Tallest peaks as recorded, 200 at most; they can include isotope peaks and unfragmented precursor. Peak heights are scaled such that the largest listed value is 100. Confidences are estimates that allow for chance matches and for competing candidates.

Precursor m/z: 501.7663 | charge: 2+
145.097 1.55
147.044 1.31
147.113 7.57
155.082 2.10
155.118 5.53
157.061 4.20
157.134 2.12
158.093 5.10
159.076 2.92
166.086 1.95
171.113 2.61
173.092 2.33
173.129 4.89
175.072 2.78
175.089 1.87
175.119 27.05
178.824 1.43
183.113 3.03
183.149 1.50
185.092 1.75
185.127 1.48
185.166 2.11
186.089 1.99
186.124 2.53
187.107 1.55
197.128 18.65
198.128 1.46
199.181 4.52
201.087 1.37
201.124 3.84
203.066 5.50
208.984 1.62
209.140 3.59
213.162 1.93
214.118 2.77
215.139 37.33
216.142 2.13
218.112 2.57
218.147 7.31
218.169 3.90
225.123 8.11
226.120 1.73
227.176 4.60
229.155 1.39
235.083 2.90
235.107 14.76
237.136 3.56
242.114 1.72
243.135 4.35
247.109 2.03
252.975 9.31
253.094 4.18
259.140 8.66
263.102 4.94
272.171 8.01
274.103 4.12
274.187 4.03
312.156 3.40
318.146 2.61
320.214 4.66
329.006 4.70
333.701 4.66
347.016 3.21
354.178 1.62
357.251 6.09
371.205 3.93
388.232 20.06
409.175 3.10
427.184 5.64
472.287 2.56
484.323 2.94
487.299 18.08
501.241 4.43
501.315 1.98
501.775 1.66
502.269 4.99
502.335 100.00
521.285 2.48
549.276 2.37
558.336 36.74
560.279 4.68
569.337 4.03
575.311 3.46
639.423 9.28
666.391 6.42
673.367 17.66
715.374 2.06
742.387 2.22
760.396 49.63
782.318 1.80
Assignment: ELSDAVNVR
Chance of being right: 0.99
Theoretical neutral mass: 1001.5142 Da
Bond coverage: 7 of 8
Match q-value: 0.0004
From protein: Tax1-binding protein 1 (TAX1BP1, Q86VP1)
Taxon: Homo sapiens
Order not shown by the fragments: E1-L2
Interpreted peaks:
ion	m/z
y1-NH3	158.093
int AV	171.113
int LS-CO	173.129
int SD-CO	175.072
y1	175.119
int LS-H2O	183.113
int VN-CO	186.124
int LS	201.124
int SD	203.066
int VN	214.118
a2	215.139
a2 M+1	216.142
b2-H2O	225.123
b2	243.135
int SDA	274.103
y2	274.187
b3-H2O	312.156
y3-NH3	371.205
y3	388.232
b4-H2O	427.184
y4	487.299
y5	558.336
y6	673.367
y7-H2O	742.387
y7	760.396

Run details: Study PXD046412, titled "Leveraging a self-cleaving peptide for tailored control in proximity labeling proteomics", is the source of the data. The biological source of the sample is Homo sapiens. Proteins were digested with trypsin. Acquired on Q Exactive HF. The software merged each recognised isotope cluster into one peak at charge 1.